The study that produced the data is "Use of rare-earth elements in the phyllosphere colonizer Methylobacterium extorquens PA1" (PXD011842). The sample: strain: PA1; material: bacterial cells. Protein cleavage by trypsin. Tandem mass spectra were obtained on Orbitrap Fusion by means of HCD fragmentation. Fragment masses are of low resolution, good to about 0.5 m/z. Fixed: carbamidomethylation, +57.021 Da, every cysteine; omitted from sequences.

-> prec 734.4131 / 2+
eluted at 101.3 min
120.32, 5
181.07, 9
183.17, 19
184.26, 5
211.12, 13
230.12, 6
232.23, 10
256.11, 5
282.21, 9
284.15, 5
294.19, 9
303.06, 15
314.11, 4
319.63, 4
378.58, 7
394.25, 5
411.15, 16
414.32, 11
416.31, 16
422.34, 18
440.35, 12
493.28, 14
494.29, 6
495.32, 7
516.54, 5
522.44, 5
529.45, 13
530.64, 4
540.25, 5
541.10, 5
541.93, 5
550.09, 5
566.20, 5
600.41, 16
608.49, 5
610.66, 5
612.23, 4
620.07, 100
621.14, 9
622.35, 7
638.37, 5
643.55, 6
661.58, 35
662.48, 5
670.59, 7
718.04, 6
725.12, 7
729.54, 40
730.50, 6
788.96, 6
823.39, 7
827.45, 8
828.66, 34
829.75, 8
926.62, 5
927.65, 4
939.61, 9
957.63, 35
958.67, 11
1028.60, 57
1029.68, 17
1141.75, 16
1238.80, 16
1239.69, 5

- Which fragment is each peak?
  230.12 (b3), 232.23 (y2), 416.31 (y4), 422.34 (b5-H2O), 440.35 (b5), 493.28 (b6-H2O), 494.29 (b6-H2O isotope), 529.45 (y5), 530.64 (y5 isotope), 600.41 (y6), 620.07 (y12++), 661.58 (y13-H2O++), 670.59 (y13++), 729.54 (y7), 730.50 (y7 isotope), 828.66 (y8), 829.75 (y8 isotope), 939.61 (b10), 957.63 (y9), 958.67 (y9 isotope), 1028.60 (y10), 1029.68 (y10 isotope), 1141.75 (y11), 1238.80 (y12), 1239.69 (y12 isotope)

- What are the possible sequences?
  AGTPLAEVEALLAGR
Certainty: 0.99
Alternative assignments: none

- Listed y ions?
  y2, y4, y5, y6, y7, y8, y9, y10, y11, y12 and y13.